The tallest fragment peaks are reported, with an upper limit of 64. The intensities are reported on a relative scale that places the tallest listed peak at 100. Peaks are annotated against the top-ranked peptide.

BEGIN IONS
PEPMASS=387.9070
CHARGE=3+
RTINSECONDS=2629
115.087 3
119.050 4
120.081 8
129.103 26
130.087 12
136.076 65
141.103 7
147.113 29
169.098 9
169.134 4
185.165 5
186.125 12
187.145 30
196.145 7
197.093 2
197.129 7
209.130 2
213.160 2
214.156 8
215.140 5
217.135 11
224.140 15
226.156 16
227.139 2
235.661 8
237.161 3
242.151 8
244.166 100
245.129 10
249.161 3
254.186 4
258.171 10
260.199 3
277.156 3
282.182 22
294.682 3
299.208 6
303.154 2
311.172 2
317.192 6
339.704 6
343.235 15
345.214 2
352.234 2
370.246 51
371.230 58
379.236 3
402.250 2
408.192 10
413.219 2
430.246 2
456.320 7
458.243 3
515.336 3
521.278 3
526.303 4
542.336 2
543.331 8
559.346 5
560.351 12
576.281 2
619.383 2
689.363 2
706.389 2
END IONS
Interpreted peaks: imm(F) at 120.081, y1-H2O at 129.103, y1-NH3 at 130.087, imm(Y) at 136.076, b2-H2O 2+ at 141.103, y1 at 147.113, internal VP-CO at 169.134, internal LV-CO at 185.165, internal VP at 197.129, internal LV at 213.160, internal PF-CO at 217.135, y2-H2O at 226.156, y2-NH3 at 227.139, y2 at 244.166, internal PF at 245.129, internal YL-CO at 249.161, internal YL at 277.156, b2-NH3 at 282.182, b2 at 299.208, y3 at 343.235, b3-NH3 at 379.236, internal PFY at 408.192, internal K[+57.0215]PF at 430.246, y4 at 456.320, a4 at 515.336, internal PFYL at 521.278, b4-NH3 at 526.303, b4 at 543.331, y5 at 619.383, b5-NH3 at 689.363, b5 at 706.389
Interpretation: LK[+57.0215]PFYLVPK
Estimated confidence: 0.60
Next best: [+57.0215]-LKPFYLVPK (0.15)
Localization is not certain.
Neutral mass: 1160.699 Da

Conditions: Taxon: Homo sapiens. Proteins were digested with trypsin. Spectra from Q Exactive, fragmentation method HCD.